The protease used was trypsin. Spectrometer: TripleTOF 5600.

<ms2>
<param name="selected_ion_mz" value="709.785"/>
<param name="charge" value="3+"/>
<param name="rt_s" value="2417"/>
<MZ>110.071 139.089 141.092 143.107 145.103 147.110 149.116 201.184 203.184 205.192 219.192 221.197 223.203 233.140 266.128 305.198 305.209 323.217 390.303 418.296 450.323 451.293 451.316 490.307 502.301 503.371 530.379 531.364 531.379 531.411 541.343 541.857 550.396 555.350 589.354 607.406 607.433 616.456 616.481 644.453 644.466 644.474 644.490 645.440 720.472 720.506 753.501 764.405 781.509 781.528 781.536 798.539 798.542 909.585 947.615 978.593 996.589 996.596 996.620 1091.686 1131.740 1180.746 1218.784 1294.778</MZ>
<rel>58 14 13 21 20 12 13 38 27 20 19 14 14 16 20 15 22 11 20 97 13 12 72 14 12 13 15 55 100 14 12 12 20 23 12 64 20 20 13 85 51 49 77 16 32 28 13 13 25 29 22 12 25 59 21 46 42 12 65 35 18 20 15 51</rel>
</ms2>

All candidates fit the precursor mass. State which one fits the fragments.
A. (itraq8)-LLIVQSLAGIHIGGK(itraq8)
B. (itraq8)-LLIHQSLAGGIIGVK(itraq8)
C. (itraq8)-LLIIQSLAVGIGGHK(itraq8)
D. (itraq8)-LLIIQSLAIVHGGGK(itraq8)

Select B ((itraq8)-LLIHQSLAGGIIGVK(itraq8)). The b and y ions that match come to 4 for A, 16 for B, 4 for C and 5 for D.

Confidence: almost certain
Peak assignments: 110.071 [imm(H)]; 390.303 [a1]; 418.296 [b1]; 451.316 [y1]; 531.379 [b2]; 550.396 [y2]; 555.350 [b7^2]; 607.406 [y3]; 616.481 [a3]; 644.466 [b3]; 720.506 [y4]; 781.528 [b4]; 909.585 [b5]; 947.615 [y7]; 978.593 [b6-18]; 996.620 [b6]; 1091.686 [b7-18]; 1131.740 [y9]; 1180.746 [b8]; 1218.784 [y10]; 1294.778 [b10]